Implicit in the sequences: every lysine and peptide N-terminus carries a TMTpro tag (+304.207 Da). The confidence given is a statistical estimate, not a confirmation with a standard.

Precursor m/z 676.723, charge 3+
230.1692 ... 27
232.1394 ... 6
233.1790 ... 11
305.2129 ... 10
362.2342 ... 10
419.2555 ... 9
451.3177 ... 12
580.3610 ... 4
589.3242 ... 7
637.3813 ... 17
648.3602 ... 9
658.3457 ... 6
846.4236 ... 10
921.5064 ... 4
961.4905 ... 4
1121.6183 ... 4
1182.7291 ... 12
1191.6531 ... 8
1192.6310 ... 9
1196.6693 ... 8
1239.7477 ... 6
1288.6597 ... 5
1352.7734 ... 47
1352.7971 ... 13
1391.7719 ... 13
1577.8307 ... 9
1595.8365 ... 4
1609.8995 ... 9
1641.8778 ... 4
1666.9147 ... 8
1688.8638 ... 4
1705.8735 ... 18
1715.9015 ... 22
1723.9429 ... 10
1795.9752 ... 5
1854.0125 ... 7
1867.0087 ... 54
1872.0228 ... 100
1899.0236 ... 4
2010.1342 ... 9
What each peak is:
m/z 451.3177: y1 +K
m/z 580.3610: y2 +E
m/z 637.3813: y3 +G
m/z 1182.7291: y5 +P[Oxidation]K
m/z 1239.7477: y6 +G
m/z 1352.7971: y7 +P[Oxidation]
m/z 1609.8995: y10 +P[Oxidation]GS
m/z 1666.9147: y11 +G
m/z 362.2342: b1 +G
m/z 419.2555: b2 +G
m/z 589.3242: b4 +P[Oxidation]G
m/z 846.4236: b7 +SP[Oxidation]G
m/z 1391.7719: b9 +P[Oxidation]K
m/z 1577.8307: b11 +GE
m/z 658.3457: b5-18
m/z 305.2129: intact tag
Best match: GGP[Oxidation]GSP[Oxidation]GP[Oxidation]KGEK
Certainty: likely

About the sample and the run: Organism(s): Mus musculus. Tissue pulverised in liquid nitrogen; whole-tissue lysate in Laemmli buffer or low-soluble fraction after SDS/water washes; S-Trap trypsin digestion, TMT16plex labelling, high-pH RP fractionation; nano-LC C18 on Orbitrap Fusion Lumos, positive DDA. Experimental condition: strain: C57BL/6J; genotype: wild type; mixed in run: ages 6, 15, 24 and 30 months. Proteins were proteolysed with trypsin. Source instrument: Orbitrap Fusion Lumos.